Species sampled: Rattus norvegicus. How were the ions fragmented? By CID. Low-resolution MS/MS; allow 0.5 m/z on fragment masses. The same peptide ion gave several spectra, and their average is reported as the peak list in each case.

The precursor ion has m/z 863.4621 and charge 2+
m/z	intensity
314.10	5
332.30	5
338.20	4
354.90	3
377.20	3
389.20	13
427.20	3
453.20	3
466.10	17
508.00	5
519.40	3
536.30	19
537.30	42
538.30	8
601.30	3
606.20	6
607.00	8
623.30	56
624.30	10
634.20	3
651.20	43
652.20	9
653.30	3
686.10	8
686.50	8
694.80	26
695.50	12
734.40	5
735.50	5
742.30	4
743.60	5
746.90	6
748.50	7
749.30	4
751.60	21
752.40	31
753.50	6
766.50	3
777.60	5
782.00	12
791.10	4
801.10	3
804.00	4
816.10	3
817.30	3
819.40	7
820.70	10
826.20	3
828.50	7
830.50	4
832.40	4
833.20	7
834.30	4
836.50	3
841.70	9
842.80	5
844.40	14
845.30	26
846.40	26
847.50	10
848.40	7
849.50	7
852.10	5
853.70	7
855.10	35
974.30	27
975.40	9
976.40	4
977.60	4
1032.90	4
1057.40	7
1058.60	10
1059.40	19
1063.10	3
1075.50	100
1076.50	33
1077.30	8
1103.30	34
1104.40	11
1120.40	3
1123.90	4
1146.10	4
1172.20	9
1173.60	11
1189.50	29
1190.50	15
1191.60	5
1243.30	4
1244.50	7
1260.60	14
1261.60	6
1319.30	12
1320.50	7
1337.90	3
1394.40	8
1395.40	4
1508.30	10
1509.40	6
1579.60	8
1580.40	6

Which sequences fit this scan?
- Q(-17.03)LLQANPILESFGNAK (prob. 99%)

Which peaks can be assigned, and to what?
314.10 y3-18; 332.30 y3; 338.20 b3; 389.20 y4; 466.10 b4; 536.30 y5; 537.30 b5; 538.30 b5 iso1; 606.20 y6-17; 623.30 y6; 624.30 y6 iso1; 634.20 b6-17; 651.20 b6; 652.20 b6 iso1; 694.80 y13^2; 748.50 b7; 751.60 y14^2; 752.40 y7; 753.50 y7 iso1; 844.40 b8-17; 974.30 b9; 975.40 b9 iso1; 1057.40 y10-18; 1058.60 y10-17; 1075.50 y10; 1076.50 y10 iso1; 1103.30 b10; 1104.40 b10 iso1; 1173.60 b11-17; 1189.50 y11; 1260.60 y12; 1261.60 y12 iso1; 1579.60 b15; 1580.40 b15 iso1

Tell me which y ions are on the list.
y3, y4, y5, y6, y7, y10, y11, y12, y13 and y14.

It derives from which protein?
Myosin-10 (Myh10, Q9JLT0), residues 217 to 232.